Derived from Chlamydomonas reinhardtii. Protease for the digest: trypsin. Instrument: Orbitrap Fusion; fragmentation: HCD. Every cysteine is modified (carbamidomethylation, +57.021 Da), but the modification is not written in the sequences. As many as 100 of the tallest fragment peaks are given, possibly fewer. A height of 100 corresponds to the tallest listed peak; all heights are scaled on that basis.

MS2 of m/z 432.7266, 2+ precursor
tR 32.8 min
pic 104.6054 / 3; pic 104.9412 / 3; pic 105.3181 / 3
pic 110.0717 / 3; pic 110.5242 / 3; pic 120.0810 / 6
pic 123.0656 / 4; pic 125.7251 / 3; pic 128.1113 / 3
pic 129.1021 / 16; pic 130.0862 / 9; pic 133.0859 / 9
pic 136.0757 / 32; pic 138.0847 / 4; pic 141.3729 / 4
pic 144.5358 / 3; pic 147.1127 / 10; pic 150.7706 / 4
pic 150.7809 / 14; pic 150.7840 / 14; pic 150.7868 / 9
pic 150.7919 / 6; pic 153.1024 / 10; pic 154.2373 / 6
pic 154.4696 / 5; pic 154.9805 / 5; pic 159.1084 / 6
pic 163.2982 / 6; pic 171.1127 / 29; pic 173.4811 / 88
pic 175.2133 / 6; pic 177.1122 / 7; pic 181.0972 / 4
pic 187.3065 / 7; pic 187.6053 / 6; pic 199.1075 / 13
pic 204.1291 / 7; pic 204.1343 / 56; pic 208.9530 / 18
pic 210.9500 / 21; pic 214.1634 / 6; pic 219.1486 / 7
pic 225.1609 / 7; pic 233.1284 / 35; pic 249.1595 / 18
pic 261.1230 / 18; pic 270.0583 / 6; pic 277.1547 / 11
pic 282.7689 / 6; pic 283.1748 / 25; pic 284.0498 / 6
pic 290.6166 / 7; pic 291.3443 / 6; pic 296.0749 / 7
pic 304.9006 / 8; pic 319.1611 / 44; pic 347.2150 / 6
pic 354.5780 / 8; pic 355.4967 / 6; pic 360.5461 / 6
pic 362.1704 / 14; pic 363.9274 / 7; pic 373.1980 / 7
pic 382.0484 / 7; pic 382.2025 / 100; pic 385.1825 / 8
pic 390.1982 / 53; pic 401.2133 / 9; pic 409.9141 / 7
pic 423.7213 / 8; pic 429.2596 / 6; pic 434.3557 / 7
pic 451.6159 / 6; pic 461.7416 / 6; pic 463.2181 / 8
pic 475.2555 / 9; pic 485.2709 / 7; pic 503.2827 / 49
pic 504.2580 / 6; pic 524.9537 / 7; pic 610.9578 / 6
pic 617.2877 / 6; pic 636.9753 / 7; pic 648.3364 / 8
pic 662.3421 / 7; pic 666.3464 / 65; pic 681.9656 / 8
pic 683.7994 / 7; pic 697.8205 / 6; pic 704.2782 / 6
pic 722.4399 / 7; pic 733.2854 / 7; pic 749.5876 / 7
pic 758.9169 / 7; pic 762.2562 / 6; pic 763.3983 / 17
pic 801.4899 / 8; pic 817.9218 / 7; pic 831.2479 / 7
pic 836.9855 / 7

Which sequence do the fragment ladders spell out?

The precursor m/z of 432.7266 at charge 2+ translates to a neutral mass of 863.439 Da.

Starting from water plus a proton (19.018), the y series reads from the C-terminus:
y1 147.1127: +128.0949 = K
y2 204.1343: +57.0216 = G
y3 319.1611: +115.0268 = maybe D
y4 390.1982: +71.0371 = A
y5 503.2827: +113.0845 = L/I
y6 666.3464: +163.0637 = Y
y7 763.3983: +97.0519 = P
From the last y ion up to MH+: 101.05 = T

b ladder, starting at 1.007 for a proton, read from the N-terminus:
b2 199.1075: +198.1002 = possibly P + T
b3 362.1704: +163.0629 = Y
b4 475.2555: +113.0851 = L/I

The steps fix TPYLA[115.0268]GK, where a mass stands for residues that they leave open. I and L are not distinguished.

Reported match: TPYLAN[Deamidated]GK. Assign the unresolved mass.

- N[Deamidated]: calculated 115.027, observed 115.0268
Whole peptide: calculated 863.439 Da, measured 863.439.

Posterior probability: 0.99
What each peak is:
| m/z | ion |
|---|---|
| 382.2025 | y7++ |
| 666.3464 | y6 |
| 204.1343 | y2 |
| 390.1982 | y4 |
| 503.2827 | y5 |
| 319.1611 | y3 |
| 233.1284 | internal PY-CO |
| 136.0757 | imm. Y |
| 171.1127 | a2 |
| 261.1230 | internal PY |
| 249.1595 | internal YL-CO |
| 763.3983 | y7 |
| 129.1021 | y1-H2O |
| 362.1704 | b3 |
| 199.1075 | b2 |
| 277.1547 | internal YL |
| 147.1127 | y1 |
| 130.0862 | y1-NH3 |
| 475.2555 | b4 |
| 423.7213 | precursor-H2O++ |
| 463.2181 | internal YLAN[Deamidated] |
| 181.0972 | b2-H2O |